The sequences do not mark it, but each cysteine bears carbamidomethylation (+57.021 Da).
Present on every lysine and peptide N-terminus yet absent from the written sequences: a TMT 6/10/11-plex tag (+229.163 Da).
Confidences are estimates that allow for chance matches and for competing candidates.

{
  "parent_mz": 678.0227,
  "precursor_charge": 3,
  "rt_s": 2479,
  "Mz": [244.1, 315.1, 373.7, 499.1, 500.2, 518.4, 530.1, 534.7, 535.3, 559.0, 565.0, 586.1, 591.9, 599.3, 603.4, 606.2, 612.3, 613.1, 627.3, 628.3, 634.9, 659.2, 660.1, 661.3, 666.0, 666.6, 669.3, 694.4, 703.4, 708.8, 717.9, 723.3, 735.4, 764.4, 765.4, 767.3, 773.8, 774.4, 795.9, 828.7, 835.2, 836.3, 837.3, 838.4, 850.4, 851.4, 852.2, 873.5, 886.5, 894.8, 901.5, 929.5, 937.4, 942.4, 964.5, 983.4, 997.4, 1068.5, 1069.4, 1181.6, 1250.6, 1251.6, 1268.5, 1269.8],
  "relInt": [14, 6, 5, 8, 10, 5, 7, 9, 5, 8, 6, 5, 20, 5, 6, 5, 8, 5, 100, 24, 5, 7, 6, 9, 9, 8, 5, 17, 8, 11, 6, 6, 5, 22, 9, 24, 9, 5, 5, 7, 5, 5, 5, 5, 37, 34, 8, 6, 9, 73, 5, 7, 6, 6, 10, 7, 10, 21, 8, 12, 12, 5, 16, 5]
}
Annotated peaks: b7 2+ = 499.1, y15 3+ = 500.2, y11 2+ = 518.4, y6 = 530.1, b8 2+ = 534.7, b3 = 535.3, y12 2+ = 591.9, b4 = 606.2, y7 = 627.3, y7 iso1 = 628.3, b10 2+ = 634.9, b11-H2O 2+ = 694.4, b11 2+ = 703.4, b5 = 735.4, y8 = 764.4, y8 iso1 = 765.4, b6 = 850.4, y17 2+ = 873.5, b17 2+ = 929.5, y10 = 964.5, b7 = 997.4, b8 = 1068.5, b8 iso1 = 1069.4, b9 = 1181.6, b10-H2O = 1250.6, b10-H2O iso1 = 1251.6, b10 = 1268.5
Interpretation: GFTAEDFALSHPGGALGR - 0.99
Formula: C88[13C]4H139N24[15N]O27 | Calculated mass: 2031.0377 Da | Intensity explained: 53% | Bonds covered: 12 of 17 | Protein match: Arabinose 5-phosphate isomerase KdsD (kdsD, Q8X9J0) | Order not fixed by the main ion series: F2-T3, G13-G17

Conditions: Species of origin: Escherichia coli. Conditions of this sample: strain: DH5-alpha; material: cell lysate digest; medium: LB broth. Digestion: trypsin. MS2 spectra: CID, acquired on Orbitrap Fusion. Fragment masses are of low resolution, good to about 0.5 m/z.